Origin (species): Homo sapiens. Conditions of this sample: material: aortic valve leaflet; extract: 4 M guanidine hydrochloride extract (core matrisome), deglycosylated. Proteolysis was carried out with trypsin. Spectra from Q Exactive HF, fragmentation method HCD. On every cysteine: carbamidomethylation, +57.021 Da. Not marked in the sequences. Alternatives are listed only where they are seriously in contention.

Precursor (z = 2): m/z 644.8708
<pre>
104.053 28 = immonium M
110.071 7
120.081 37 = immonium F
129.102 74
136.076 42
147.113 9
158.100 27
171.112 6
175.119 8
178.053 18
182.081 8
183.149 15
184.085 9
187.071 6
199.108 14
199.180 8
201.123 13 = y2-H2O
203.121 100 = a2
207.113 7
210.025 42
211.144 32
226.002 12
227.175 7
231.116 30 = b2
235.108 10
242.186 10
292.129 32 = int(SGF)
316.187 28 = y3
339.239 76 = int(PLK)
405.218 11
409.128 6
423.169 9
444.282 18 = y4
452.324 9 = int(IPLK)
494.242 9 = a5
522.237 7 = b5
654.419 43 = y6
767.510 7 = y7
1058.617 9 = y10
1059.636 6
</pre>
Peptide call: MVSGFIPLKPTV
Probability: 85%
Theoretical neutral mass: 1287.7261 Da; Error: +0.7 ppm; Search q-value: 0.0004; Measured neutral mass: 1287.727 Da; Cleavage: one end was not made by the enzyme; Order not shown by the fragments: M1-V2, S3-F5, P7-L8, P10-V12